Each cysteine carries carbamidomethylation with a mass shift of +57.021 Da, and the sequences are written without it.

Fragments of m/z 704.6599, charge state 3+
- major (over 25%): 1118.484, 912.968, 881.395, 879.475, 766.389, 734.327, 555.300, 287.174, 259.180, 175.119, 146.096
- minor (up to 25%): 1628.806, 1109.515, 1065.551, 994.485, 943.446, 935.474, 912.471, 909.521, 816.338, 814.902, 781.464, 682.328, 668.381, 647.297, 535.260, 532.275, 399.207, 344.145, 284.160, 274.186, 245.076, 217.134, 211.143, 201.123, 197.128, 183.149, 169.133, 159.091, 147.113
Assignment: (ac)-HNIQFSSFDIFSDEEVR
Probability: 80%
Not ruled out: something unlisted, probability 20%
Measured neutral mass: 2110.958 Da
Labelled peaks: y(1) at 175.119, y(2) at 274.186, y(4) at 532.275, b(4) at 535.260, y(5) at 647.297, b(5) at 682.328, y(6) at 734.327, y(7) at 881.395, y(8) at 994.485, y(9) at 1109.515, b(9) at 1118.484

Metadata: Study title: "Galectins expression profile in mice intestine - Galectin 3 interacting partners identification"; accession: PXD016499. The sample was sourced from Mus musculus. Recorded for this sample: strain: C57BL/6; material: jejunum enterocytes. Proteins were proteolysed with trypsin. Fragmentation mode: HCD.